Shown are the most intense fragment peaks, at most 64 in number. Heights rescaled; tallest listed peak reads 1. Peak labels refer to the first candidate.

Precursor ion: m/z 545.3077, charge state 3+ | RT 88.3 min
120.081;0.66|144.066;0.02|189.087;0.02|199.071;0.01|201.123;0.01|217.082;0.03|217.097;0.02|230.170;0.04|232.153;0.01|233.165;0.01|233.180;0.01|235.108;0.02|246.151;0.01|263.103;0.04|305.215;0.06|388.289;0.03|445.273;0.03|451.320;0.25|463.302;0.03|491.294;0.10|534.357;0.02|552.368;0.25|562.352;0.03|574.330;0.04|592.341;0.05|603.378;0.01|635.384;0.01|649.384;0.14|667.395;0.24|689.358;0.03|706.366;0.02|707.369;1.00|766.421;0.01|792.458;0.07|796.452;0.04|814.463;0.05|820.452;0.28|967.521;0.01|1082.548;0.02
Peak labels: y1 +K[TMTpro] = 451.320, y2 +T = 552.368, y3 +D = 667.395, y4 +F = 814.463, b1 +[TMTpro]-W = 491.294, b2 +T = 592.341, b3 +D = 707.369, b4 +L = 820.452, b5 +F = 967.521, b6 +D = 1082.548, y2-H2O = 534.357, y3-H2O = 649.384, y4-H2O = 796.452, b2-H2O = 574.330, b3-H2O = 689.358, a1 = 463.302, a4 = 792.458, int. TD-CO = 189.087, int. TD-H2O = 199.071, int. TD = 217.082, int. FD-CO = 235.108, int. FD = 263.103, Imm-F = 120.081, tag ion = 305.215
Leading candidate: [TMTpro]-WTDLFDTK[TMTpro]
Reliability: 99%
Formula: C64[13C]14H118N12[15N]4O21 | Theoretical neutral mass: 1632.9009 Da | Error: +0.3 ppm | Intensity explained: 93% | Bonds covered: 7 of 7 | Protein: Tripeptidyl-peptidase 2 (Tpp2, Q64560) | Location: 1173-1180 | Order taken from the database: none

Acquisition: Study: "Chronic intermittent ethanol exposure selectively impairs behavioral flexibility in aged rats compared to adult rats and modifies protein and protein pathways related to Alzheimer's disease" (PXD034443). The biological source of the sample is Rattus norvegicus. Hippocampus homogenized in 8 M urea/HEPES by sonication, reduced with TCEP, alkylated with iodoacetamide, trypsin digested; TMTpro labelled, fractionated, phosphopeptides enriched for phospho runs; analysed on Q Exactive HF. Sample conditions: material: hippocampus; time: young adult (8 weeks old at start); tmt mix: ethanol gavage and water gavage rats; fraction: 11. Proteolytic enzyme: trypsin. Tandem mass spectra were obtained on Q Exactive HF.